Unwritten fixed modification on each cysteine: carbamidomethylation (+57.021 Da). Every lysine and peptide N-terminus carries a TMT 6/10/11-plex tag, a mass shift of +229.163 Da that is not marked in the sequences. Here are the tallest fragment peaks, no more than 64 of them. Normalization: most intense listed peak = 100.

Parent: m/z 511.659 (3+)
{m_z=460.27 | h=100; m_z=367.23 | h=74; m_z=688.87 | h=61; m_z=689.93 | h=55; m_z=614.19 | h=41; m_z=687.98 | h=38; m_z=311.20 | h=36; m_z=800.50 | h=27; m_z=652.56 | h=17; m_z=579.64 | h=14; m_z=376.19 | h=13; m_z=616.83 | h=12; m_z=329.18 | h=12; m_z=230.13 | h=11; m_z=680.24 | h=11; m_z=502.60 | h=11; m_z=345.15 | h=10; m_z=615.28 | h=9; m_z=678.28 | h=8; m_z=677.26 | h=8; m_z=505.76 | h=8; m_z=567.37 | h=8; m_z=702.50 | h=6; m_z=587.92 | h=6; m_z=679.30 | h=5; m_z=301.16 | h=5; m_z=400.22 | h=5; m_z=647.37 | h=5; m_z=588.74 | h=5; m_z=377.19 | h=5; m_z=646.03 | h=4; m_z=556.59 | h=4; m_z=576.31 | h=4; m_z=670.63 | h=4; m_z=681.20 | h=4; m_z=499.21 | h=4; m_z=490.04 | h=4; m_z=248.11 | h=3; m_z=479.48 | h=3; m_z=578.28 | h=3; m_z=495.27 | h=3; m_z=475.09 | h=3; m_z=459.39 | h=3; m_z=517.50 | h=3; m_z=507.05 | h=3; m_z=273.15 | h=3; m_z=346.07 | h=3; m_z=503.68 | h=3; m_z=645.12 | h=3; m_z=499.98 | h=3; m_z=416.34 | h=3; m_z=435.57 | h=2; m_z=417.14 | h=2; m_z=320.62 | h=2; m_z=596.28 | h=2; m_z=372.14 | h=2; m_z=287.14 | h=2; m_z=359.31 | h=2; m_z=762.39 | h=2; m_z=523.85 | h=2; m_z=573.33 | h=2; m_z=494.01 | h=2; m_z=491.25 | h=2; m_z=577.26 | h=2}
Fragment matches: 460.27 (y4 2+) | 367.23 (y2 2+) | 614.19 (b4) | 800.50 (b6) | 579.64 (b7 2+) | 376.19 (y1) | 616.83 (y7 2+) | 615.28 (b4 isotope) | 301.16 (b1) | 400.22 (b2) | 377.19 (y1 isotope) | 499.21 (b3) | 273.15 (a1)
Possible sequences:
1) AVVDADKK, secure, 99%
Modified residues: only the fixed ones; Chemical formula: C60[13C]12H124N13[15N]3O19; Monoisotopic mass: 1531.9542 Da; Intensity explained: 43%; Bonds covered: 6 of 7; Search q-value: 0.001; Source protein: Probable ATP-dependent RNA helicase DDX46 (Ddx46, Q569Z5); Protein positions: 273-280; Protein's organism: Mus musculus; Measured neutral mass: 1531.955 Da; Residues whose order the peaks leave open: A5-D6

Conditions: The study's record names Homo sapiens and Mus musculus. The study asks how loss or mutation of the proteasome shuttle UBQLN2, linked to familial ALS/FTD, changes the proteome of mouse neural tissue. This dataset is one TMT10-plex of hippocampus from Ubqln2 knockout and wild-type littermate male mice. It was split into 12 high-pH reversed-phase fractions, each analysed by SPS-MS3. Recorded for this sample: material: hippocampus; tmt channels: Ubqln2 knockout and wild type littermates mixed; method: TMT10-plex SPS-MS3, Orbitrap Fusion; fraction: 8. The peptides come from proteins digested with trypsin. Fragmentation type: CID. Fragment tolerance: 0.5 m/z.